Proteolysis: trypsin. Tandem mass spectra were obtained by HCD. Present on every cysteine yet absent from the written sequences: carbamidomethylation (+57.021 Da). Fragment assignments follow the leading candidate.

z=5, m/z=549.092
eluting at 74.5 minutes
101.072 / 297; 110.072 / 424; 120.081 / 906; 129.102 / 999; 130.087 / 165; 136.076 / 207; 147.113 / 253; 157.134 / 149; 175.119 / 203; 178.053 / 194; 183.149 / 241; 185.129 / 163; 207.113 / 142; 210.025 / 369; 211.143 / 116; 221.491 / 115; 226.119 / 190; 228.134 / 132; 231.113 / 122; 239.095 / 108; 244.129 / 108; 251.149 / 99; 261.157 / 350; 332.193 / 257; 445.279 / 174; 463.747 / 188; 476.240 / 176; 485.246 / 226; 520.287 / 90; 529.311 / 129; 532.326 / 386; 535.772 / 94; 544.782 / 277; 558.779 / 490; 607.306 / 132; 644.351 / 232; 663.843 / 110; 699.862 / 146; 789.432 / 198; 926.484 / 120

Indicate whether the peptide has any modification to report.
Yes (oxidation on M6).

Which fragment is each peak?
immonium Q: 101.072
immonium H: 110.072
immonium F: 120.081
y1-H2O: 129.102
y1-NH3: 130.087
y1: 147.113
internal AL-CO: 157.134
internal PL-CO: 183.149
internal AL: 185.129
internal PL: 211.143
internal VQ: 228.134
y2-NH3: 244.129
internal LH: 251.149
y2: 261.157
y3: 332.193
y4: 445.279
y8++: 463.747
b8-H2O++: 476.240
b8++: 485.246
y9++: 520.287
b9++: 558.779
b10++: 607.306
y11++: 644.351
b11++: 663.843
y12-NH3++: 699.862
y7: 789.432
y8: 926.484

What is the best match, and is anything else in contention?
LKEVQM(ox)HSFPLQFTLHCALLANK
Confidence in the match: very strong
Other contenders: none

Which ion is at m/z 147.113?
What appears at m/z 147.113 is y1, namely the last residue (K), charge 1+.

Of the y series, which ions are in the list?
y1, y2, y3, y4, y7, y8, y9 and y11.